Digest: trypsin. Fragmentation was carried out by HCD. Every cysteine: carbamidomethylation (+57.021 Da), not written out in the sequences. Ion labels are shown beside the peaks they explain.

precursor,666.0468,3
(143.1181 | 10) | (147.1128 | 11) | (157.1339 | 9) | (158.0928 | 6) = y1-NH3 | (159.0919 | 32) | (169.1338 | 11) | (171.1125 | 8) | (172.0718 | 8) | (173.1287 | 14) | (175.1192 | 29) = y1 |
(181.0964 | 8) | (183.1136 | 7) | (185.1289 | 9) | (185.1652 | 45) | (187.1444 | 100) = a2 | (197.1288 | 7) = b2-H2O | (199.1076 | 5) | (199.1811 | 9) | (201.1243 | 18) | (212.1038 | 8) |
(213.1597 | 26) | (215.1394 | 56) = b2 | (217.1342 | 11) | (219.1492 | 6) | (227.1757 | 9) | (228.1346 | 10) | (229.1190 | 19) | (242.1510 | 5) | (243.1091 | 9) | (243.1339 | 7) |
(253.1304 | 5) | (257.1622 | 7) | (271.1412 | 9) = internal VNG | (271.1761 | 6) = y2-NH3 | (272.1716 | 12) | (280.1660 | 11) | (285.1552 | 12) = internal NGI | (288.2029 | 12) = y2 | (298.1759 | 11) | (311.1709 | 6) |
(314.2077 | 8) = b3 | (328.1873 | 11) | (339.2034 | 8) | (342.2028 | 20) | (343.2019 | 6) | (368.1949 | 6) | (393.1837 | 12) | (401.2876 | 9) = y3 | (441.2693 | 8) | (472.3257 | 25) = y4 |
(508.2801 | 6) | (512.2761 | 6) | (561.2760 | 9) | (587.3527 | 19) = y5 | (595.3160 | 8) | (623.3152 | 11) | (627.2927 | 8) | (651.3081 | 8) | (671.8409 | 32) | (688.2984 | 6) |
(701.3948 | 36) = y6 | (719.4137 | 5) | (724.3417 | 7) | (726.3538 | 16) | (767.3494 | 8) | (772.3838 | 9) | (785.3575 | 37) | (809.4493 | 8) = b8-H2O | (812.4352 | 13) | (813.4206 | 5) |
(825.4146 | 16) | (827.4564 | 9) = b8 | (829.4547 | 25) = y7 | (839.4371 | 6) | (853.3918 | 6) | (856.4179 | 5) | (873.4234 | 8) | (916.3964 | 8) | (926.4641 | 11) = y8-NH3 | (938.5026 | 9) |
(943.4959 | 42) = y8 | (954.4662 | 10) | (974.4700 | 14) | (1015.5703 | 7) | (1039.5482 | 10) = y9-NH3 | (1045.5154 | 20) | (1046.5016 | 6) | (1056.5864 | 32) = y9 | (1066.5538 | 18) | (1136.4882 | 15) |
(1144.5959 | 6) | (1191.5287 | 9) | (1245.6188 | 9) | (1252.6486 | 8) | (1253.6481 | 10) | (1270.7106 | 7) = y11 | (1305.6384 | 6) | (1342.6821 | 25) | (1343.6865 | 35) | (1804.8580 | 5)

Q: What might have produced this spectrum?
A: TLVNGIQTLLNQNDALLR 99%
Another precursor seems to contribute: ADGNQVILAWEESIGYMPGHTMDK [z=4] - 147.1128 [y1], 393.1837 [y3], 785.3575 [y7], 916.3964 [y8], 1136.4882 [y10]